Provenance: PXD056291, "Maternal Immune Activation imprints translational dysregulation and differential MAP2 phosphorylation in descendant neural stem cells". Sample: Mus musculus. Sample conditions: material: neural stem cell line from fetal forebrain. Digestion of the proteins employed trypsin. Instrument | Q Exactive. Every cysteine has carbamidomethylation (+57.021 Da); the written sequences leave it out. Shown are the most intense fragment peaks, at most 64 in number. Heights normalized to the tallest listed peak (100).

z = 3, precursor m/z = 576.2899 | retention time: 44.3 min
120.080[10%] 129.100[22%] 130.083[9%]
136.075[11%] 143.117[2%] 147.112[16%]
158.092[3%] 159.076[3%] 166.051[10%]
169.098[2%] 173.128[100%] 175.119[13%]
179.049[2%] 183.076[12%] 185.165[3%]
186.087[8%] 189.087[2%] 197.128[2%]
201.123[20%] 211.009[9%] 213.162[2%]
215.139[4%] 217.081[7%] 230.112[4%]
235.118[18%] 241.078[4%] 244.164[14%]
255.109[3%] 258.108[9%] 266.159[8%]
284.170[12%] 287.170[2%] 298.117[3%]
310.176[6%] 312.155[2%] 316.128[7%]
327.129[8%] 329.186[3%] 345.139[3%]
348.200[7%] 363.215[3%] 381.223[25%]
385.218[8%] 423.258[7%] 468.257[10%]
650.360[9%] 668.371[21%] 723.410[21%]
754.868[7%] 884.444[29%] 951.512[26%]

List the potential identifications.
SIQESLGQSESLSPHK (99%)

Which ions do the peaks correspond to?
147.112 y1; 158.092 GQ-CO internal; 173.128 a2; 186.087 GQ internal; 189.087 ES-CO internal; 201.123 b2; 217.081 ES internal; 230.112 QE-CO internal; 235.118 PH internal; 258.108 QE internal; 266.159 y2-H2O; 284.170 y2; 312.155 b3-NH3; 327.129 QES-H2O internal; 345.139 QES internal; 363.215 y3-H2O; 381.223 y3; 468.257 y4; 650.360 y6-H2O; 668.371 y6; 754.868 y14-H2O 2+; 884.444 y8

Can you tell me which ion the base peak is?
Assignment for m/z 173.128: a2, i.e. the first 2 residues (SI), charge 1+, minus CO.

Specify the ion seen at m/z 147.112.
What appears at m/z 147.112 is y1, namely the last residue (K), charge 1+.

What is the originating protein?
Small ribosomal subunit protein mS37 (Chchd1, Q9CQA6), residues 88 to 103 (other genes whose proteins hold it: 1).

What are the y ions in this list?
y1, y2, y3, y4, y6 and y8.